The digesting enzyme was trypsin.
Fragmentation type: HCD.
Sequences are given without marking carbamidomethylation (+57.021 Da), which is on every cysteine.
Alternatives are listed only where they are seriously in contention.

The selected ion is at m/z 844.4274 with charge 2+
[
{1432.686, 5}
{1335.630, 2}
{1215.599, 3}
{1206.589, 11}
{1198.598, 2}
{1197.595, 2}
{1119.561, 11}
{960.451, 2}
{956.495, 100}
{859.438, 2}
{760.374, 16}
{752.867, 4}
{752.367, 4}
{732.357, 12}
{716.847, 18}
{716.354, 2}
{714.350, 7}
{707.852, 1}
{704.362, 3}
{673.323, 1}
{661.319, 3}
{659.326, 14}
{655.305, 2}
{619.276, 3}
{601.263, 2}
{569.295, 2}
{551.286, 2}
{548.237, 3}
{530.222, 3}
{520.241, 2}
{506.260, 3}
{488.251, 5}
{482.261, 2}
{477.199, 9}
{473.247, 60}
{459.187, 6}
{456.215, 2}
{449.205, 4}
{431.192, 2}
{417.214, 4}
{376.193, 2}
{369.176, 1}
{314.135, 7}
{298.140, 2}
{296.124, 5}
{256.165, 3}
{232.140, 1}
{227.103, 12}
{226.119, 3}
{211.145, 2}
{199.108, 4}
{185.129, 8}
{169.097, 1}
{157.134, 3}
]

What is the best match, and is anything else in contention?
LAAPQ[+0.9840]SYPVTWPGSGR
Confidence in the match: near certain

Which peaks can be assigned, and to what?
| m/z | ion |
|---|---|
| 232.14 | y_2 |
| 376.19 | y_4 |
| 473.25 | y_5 |
| 659.33 | y_6 |
| 760.37 | y_7 |
| 859.44 | y_8 |
| 956.50 | y_9 |
| 1119.56 | y_10 |
| 1206.59 | y_11 |
| 1335.63 | y_12 |
| 1432.69 | y_13 |
| 716.85 | y_13^2 |
| 752.37 | y_14^2 |
| 185.13 | b_2 |
| 256.17 | b_3 |
| 482.26 | b_5 |
| 569.30 | b_6 |
| 732.36 | b_7 |
| 1215.60 | b_11 |
| 551.29 | b_6-H2O |
| 714.35 | b_7-H2O |
| 1197.60 | b_11-H2O |
| 157.13 | a_2 |
| 704.36 | a_7 |
| 169.10 | internal AP |
| 199.11 | internal PQ[+0.9840]-CO |
| 227.10 | internal PQ[+0.9840] |
| 296.12 | internal PQ[+0.9840]S-H2O |
| 298.14 | internal APQ[+0.9840] |
| 314.14 | internal PQ[+0.9840]S |
| 369.18 | internal AAPQ[+0.9840] |
| 477.20 | internal PQ[+0.9840]SY |
| 673.32 | internal PQ[+0.9840]SYPV |
| 752.87 | y_14^2 iso1 |
| 1198.60 | b_11-H2O iso1 |